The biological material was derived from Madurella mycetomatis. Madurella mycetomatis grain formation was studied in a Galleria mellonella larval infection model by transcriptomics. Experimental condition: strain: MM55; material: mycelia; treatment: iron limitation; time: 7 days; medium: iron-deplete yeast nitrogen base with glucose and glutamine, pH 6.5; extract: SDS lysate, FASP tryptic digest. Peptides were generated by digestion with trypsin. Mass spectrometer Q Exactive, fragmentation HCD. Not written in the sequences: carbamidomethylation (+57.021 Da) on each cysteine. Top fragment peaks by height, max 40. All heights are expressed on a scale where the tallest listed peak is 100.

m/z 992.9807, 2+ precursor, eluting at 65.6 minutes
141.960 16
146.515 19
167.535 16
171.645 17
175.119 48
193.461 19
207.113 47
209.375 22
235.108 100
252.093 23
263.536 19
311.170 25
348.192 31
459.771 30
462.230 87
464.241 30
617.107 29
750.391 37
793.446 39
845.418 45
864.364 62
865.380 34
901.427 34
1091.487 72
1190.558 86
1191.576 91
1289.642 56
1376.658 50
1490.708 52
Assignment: AYLFNSVVNIETGDASER (very strong, 99%)
PTMs: none | Formula: C86H133N23O31 | Precursor mass error: -3.5 ppm | Share of listed intensity explained: 56% | Backbone bonds with an ion: 10 of 17 | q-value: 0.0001 | Source protein: Protein yippee-like (MMYC01_207725, A0A175VYA9) | Position in protein: 42-59 | Stretches of unproven order: A1-Y2, N9-I10, E11-D14, A15-E17
Annotated peaks:
- 175.119: y1
- 207.113: a2
- 235.108: b2
- 348.192: b3
- 462.230: y4
- 864.364: y8
- 1091.487: y10
- 1190.558: y11
- 1289.642: y12
- 1376.658: y13
- 1490.708: y14